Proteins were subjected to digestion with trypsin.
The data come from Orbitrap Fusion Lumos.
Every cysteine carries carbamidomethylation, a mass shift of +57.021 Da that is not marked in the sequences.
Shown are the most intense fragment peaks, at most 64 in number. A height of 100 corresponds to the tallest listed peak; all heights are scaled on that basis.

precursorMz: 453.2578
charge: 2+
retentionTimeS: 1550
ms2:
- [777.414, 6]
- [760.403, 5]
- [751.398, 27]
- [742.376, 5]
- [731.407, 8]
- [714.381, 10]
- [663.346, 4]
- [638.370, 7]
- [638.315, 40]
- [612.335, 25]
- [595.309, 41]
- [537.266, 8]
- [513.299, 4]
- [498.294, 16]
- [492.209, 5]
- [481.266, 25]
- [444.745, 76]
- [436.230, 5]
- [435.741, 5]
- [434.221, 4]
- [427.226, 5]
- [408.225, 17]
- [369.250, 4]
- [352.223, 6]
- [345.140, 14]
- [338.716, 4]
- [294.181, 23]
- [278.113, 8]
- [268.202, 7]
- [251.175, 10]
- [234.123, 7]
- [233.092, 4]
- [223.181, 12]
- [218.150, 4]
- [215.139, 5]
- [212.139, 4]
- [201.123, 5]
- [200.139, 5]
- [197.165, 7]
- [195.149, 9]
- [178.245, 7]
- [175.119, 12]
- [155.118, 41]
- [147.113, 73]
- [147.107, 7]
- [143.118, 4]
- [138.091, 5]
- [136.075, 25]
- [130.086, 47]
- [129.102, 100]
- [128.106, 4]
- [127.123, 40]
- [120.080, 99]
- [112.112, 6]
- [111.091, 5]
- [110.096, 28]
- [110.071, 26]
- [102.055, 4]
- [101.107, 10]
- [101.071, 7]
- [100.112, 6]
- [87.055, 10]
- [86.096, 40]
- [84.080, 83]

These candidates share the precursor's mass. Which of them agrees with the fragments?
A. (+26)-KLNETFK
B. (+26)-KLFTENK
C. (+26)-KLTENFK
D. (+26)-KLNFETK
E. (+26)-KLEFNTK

Answer: C
How many b and y ions does each candidate match? 7 for A, 5 for B, 11 for C, 5 for D and 5 for E.

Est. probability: 0.90
Annotated peaks: imm K-NH3 = 84.080, imm L/I = 86.096, imm N = 87.055, imm K = 101.107, imm E = 102.055, imm F = 120.080, a1 = 127.123, y1-H2O = 129.102, y1-NH3 = 130.086, y1 = 147.113, b1 = 155.118, internal LT = 215.139, b2-NH3 = 251.175, b2 = 268.202, y2 = 294.181, internal TEN = 345.140, b3-NH3 = 352.223, b3 = 369.250, y3 = 408.225, precursor-NH3++ = 444.745, b4-NH3 = 481.266, internal TENF = 492.209, b4 = 498.294, y4 = 537.266, b5-NH3 = 595.309, b5 = 612.335, y5 = 638.315, b6-NH3 = 742.376, y6 = 751.398